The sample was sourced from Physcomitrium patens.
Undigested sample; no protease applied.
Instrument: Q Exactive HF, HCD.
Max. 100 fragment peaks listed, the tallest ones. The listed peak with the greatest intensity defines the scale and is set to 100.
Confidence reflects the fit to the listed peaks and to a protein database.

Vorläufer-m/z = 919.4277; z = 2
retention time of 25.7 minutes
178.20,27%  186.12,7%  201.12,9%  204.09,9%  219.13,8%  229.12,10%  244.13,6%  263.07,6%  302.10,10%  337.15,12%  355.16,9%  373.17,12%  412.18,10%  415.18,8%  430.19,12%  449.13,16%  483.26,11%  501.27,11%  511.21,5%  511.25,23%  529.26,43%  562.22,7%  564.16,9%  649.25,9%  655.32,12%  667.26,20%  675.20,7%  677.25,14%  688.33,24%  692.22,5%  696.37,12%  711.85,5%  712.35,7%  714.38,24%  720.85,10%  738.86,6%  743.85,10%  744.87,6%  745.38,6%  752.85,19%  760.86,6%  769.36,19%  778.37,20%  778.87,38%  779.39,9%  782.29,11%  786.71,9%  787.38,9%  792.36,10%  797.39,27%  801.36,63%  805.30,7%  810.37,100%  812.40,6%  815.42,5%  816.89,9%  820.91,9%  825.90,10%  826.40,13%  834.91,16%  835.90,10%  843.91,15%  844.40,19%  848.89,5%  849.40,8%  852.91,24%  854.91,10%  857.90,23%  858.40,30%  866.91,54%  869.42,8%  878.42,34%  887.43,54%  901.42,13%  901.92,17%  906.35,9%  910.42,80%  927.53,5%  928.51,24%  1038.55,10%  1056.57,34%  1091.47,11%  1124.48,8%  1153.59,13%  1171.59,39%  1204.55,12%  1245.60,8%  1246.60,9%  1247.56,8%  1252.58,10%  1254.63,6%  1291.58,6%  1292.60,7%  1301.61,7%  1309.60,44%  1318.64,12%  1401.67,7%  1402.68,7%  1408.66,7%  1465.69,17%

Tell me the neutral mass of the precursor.
It comes to 1836.841 Da, via (m/z − 1.00728) × 2.

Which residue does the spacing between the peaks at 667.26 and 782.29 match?
Delta = 115.03; match: aspartate (D) (residue mass 115.03).

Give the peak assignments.
186.12 is int KG | 201.12 is y2-H2O | 219.13 is y2 | 229.12 is int DL | 244.13 is int DK | 263.07 is int DM[Oxidation] | 302.10 is int GED | 355.16 is b3-H2O | 373.17 is b3 | 412.18 is b4-H2O | 415.18 is int GEDL | 430.19 is b4 | 449.13 is int DM[Oxidation]GE | 501.27 is a5 | 511.25 is b5-H2O | 529.26 is b5 | 649.25 is y6-H2O | 667.26 is y6 | 688.33 is b13^2+ | 696.37 is b7-H2O | 714.38 is b7 | 743.85 is b14-H2O^2+ | 752.85 is b14^2+ | 782.29 is y7 | 797.39 is y15^2+ | 801.36 is b15-H2O^2+ | 810.37 is b15^2+ | 815.42 is b8 | 854.91 is y16^2+ | 857.90 is b16-H2O^2+ | 858.40 is b16-NH3^2+ | 866.91 is b16^2+ | 887.43 is parent-CH4SO^2+ | 910.42 is parent-H2O^2+ | 928.51 is b9 | 1038.55 is b10-H2O | 1056.57 is b10 | 1124.48 is y10 | 1153.59 is b11-H2O | 1171.59 is b11 | 1245.60 is y12-CH4SO | 1246.60 is y12-CH4SO isotope | 1252.58 is y11 | 1254.63 is b12-CH4SO | 1291.58 is y12-H2O | 1301.61 is b12-NH3 | 1309.60 is y12 | 1318.64 is b12 | 1408.66 is y13 | 1465.69 is y14

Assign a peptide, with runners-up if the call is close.
* EDKGVGKTLQDM[Oxidation]GEDLS, near certain, 99%

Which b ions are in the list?
b3, b4, b5, b7, b8, b9, b10, b11, b12, b13, b14, b15 and b16.

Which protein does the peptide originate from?
Uncharacterized protein (LOC112295848, A0A2K1IWY2), residues 64 to 80.